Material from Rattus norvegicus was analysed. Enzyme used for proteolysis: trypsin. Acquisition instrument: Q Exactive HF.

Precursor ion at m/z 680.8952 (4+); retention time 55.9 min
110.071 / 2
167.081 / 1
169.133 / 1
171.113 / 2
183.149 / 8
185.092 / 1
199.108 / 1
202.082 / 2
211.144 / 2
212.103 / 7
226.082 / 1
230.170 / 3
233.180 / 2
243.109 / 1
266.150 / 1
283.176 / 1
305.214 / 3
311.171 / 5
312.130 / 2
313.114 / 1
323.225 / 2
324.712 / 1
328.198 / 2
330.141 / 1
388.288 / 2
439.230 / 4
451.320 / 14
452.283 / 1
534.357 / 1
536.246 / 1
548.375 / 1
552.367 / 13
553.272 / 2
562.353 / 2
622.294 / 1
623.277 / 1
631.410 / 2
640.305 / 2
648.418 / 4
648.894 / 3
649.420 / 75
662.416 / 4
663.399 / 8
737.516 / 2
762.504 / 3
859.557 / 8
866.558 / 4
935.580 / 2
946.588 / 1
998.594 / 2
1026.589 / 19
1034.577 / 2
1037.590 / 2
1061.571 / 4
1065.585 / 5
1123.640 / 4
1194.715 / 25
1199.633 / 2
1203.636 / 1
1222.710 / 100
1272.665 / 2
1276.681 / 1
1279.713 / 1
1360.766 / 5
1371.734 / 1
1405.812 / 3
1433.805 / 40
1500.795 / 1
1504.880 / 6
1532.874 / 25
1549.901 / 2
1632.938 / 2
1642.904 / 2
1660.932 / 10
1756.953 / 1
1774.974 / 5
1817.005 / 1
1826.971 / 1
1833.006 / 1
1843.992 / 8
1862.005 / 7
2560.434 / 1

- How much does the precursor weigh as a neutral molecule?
  2719.552 Da, found by subtracting 1.00728 from the m/z and multiplying the difference by 4.

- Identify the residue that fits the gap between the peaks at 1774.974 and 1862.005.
  The match is serine (S): gap 87.031, residue mass 87.032.

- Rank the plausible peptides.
  [TMTpro]-K[TMTpro]EC[Carbamidomethyl]PVPNVQNSPIPTK[TMTpro]
Probability: 99%

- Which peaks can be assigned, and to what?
  y1+ = 451.320 | y2+ = 552.367 | y3+ = 649.420 | y4+ = 762.504 | y5+ = 859.557 | y6+ = 946.588 | b1+ = 737.516 | b2+ = 866.558 | b3+ = 1026.589 | b4+ = 1123.640 | b5+ = 1222.710 | b7+ = 1433.805 | b8+ = 1532.874 | b9+ = 1660.932 | b10+ = 1774.974 | b11+ = 1862.005 | y2-H2O+ = 534.357 | y3-H2O+ = 631.410 | b10-H2O+ = 1756.953 | b11-H2O+ = 1843.992 | a3+ = 998.594 | a5+ = 1194.715 | a7+ = 1405.812 | a8+ = 1504.880 | a9+ = 1632.938 | int(SP-H2O) = 167.081 | int(PT-CO) = 171.113 | int(PI-CO) = 183.149 | int(SP) = 185.092 | int(PT) = 199.108 | int(NS) = 202.082 | int(PI) = 211.144 | int(PN) = 212.103 | int(QN) = 243.109 | int(VPN) = 311.171 | int(QNS-H2O) = 312.130 | int(QNS) = 330.141 | int(PNVQ) = 439.230 | int(PNVQN) = 553.272 | int(PNVQNS) = 640.305 | cleaved tag = 305.214

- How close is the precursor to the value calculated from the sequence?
  The m/z should be 680.8951 in theory, so the error is +0.2 ppm.

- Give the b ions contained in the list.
  b1, b2, b3, b4, b5, b7, b8, b9, b10 and b11.

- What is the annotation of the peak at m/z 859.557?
  The ion y5+ accounts for m/z 859.557: the last 5 residues (PIPTK), charge 1+.